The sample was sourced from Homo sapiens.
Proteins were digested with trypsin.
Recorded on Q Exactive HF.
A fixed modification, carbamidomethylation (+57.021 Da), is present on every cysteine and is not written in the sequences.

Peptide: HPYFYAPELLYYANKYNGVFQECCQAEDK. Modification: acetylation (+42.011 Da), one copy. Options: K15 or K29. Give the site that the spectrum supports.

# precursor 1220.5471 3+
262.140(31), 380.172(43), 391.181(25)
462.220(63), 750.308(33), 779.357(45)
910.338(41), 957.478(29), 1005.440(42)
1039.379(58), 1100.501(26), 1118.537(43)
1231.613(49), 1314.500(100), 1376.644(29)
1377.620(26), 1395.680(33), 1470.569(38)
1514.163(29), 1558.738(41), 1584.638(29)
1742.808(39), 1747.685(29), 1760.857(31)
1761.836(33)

Modification site K15, peptide HPYFYAPELLYYANK[+42.0106]YNGVFQECCQAEDK. The signal assigned to y4 at 462.220, y8 at 1039.379 and y10 at 1314.500 is compatible with K15 and not with K29.

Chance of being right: 99%
What each peak is:
* 1314.50 = y10
* 462.22 = y4
* 1039.38 = y8
* 1231.61 = b10
* 779.36 = b6
* 1118.54 = b9
* 380.17 = b3-H2O
* 1005.44 = b8
* 910.34 = y7
* 1742.81 = b14
* 750.31 = y6
* 262.14 = y2
* 1747.69 = y14
* 1584.64 = y13
* 391.18 = y3